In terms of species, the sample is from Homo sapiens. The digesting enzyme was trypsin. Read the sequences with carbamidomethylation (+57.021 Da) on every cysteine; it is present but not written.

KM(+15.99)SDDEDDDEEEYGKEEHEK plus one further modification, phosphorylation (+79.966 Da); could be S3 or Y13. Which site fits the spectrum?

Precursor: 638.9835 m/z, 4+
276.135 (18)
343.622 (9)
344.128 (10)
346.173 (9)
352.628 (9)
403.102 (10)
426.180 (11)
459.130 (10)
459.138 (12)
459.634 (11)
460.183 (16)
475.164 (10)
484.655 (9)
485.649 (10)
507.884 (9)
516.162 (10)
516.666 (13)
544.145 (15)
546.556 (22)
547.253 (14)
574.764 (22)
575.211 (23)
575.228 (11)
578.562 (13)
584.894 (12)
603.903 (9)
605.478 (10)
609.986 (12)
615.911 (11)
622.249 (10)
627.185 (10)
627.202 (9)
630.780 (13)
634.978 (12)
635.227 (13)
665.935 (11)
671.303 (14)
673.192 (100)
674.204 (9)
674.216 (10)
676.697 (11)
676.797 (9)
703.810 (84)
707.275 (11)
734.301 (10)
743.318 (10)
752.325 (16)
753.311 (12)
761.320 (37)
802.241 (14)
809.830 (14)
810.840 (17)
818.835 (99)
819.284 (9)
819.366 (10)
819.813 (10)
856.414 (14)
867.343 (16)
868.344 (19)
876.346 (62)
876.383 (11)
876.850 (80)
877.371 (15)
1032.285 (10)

Localization to S3 is in line with b5 at 673.192, y11++ at 703.810 and y13++ at 818.835; localization to Y13 is not. site: S3 | peptide: KM(+15.99)S(+79.97)DDEDDDEEEYGKEEHEK.

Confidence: almost certain
Annotated peaks: 276.135 (b2), 352.628 (b6-H3PO4++), 459.130 (b7++), 459.634 (b7++ isotope), 460.183 (b4-H3PO4), 507.884 (y12+++), 574.764 (y9++), 575.211 (b5-H3PO4), 630.780 (y10-NH3++), 665.935 (y16+++), 671.303 (y5), 673.192 (b5), 703.810 (y11++), 752.325 (y12-H2O++), 761.320 (y12++), 802.241 (b6), 809.830 (y13-H2O++), 818.835 (y13++), 819.284 (b7-H3PO4), 856.414 (y7), 867.343 (y14-H2O++), 876.346 (y14++), 876.850 (y14++ isotope), 1032.285 (b8)